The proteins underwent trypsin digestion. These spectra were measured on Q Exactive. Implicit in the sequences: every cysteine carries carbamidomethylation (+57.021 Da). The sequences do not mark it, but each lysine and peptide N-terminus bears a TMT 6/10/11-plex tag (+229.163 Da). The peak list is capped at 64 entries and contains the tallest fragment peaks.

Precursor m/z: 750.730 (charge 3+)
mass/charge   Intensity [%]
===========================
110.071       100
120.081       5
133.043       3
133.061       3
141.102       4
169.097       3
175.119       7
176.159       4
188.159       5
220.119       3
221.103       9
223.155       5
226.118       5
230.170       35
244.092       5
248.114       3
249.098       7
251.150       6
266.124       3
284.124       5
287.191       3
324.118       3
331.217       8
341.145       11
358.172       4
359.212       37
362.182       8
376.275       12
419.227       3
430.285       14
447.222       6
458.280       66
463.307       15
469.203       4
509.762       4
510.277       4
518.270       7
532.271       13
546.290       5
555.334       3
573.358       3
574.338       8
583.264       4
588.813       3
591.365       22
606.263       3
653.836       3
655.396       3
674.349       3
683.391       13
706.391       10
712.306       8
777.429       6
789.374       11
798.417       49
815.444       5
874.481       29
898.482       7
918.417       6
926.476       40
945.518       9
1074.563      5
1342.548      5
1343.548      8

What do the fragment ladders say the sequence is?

Precursor (3+) at m/z 750.730: neutral mass 2249.168 Da.

y ions: C-terminus first, starting mass water plus a proton (19.018):
y1 376.275: +357.257 = K(+229.16)
y2 463.307: +87.032 = S
y3 591.365: +128.058 = Q
y4 706.391: +115.026 = D
y5 777.429: +71.038 = A
y6 874.481: +97.052 = P
y7 945.518: +71.037 = A
y8 1074.563: +129.045 = E
Going from the last y ion to the whole peptide (MH+): 1175.61 = an unread stretch

b ladder, read from the N-terminal end, beginning with a proton (1.007):
b1 359.212: +358.205 = E with the terminal +229.16
b2 458.280: +99.068 = V
b3 555.334: +97.054 = P
b4 683.391: +128.057 = Q
b5 798.417: +115.026 = D
b6 926.476: +128.059 = Q

Between the cleavages of b 926.476 and y 1074.563, by the precursor mass: 250.14 = a gap (could be H + L/I, in either order)

Putting the steps together: EVPQDQ<gap 250.14>EAPADQSK. This is not a full sequence.

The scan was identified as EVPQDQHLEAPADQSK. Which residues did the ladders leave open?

Gap 250.14 -> HL (250.143)
Peptide mass: 2249.169 Da (calculated).

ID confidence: 0.99
Peak annotations: 110.07 (immonium H) | 141.10 (int. AP-CO) | 169.10 (int. AP) | 223.16 (y2-H2O++) | 226.12 (int. PQ) | 230.17 (cleaved tag) | 244.09 (int. QD) | 251.15 (int. HL) | 266.12 (int. QH) | 284.12 (int. PAD) | 331.22 (a1+) | 341.15 (int. PQD) | 359.21 (b1+) | 376.28 (y1+) | 430.29 (a2+) | 458.28 (b2+) | 463.31 (y2+) | 469.20 (int. PQDQ) | 532.27 (b7++) | 555.33 (b3+) | 573.36 (y3-H2O+) | 574.34 (y3-NH3+) | 588.81 (b8++) | 591.37 (y3+) | 606.26 (int. PQDQH) | 655.40 (a4+) | 683.39 (b4+) | 706.39 (y4+) | 777.43 (y5+) | 798.42 (b5+) | 874.48 (y6+) | 898.48 (a6+) | 926.48 (b6+) | 945.52 (y7+) | 1074.56 (y8+)
Likely also present: GCVQDEFCTR, charge 2, m/z 750.84; its peaks: 175.12 (y1+) | 447.22 (b2+) | 546.29 (b3+) | 583.26 (y4+) | 674.35 (b4+) | 712.31 (y5+) | 789.37 (b5+) | 918.42 (b6+)